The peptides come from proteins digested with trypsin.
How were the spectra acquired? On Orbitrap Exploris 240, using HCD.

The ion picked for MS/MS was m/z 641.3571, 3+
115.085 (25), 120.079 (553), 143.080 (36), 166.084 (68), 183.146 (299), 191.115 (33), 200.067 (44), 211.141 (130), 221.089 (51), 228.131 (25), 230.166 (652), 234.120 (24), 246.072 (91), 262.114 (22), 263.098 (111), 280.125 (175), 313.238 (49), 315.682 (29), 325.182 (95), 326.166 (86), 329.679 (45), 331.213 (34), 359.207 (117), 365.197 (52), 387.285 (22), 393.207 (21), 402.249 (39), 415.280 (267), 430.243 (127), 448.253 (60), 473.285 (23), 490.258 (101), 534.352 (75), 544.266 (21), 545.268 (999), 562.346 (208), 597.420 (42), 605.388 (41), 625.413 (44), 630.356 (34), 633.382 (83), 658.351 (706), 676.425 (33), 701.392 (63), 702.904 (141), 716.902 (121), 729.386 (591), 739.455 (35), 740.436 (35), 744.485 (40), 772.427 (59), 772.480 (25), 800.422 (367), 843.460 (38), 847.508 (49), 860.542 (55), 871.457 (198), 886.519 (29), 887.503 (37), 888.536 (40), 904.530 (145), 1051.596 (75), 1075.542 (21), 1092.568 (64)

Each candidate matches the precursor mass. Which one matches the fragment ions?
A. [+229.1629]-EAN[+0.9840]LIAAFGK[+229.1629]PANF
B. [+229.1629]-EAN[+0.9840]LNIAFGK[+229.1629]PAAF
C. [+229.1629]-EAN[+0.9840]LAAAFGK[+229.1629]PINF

The answer is C.

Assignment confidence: very high, 99%
Assigned peaks: 166.08 (y1+); 280.13 (y2+); 393.21 (y3+); 490.26 (y4+); 847.51 (y5+); 904.53 (y6+); 1051.60 (y7+); 359.21 (b1+); 430.24 (b2+); 545.27 (b3+); 658.35 (b4+); 729.39 (b5+); 800.42 (b6+); 871.46 (b7+); 1075.54 (b9+); 716.90 (b10++); 262.11 (y2-H2O+); 263.10 (y2-NH3+); 887.50 (y6-NH3+); 331.21 (a1+); 402.25 (a2+); 630.36 (a4+); 701.39 (a5+); 772.43 (a6+); 843.46 (a7+); 115.09 (int(AA-CO)); 143.08 (int(AA)); 183.15 (int(PI-CO)); 211.14 (int(PI)); 228.13 (int(IN)); 325.18 (int(PIN)); 387.29 (int(GK[+229.1629]-CO)); 415.28 (int(GK[+229.1629])); 562.35 (int(FGK[+229.1629])); 625.41 (int(GK[+229.1629]PI)); 633.38 (int(AFGK[+229.1629])); 120.08 (imm. F); 230.17 (cleaved tag)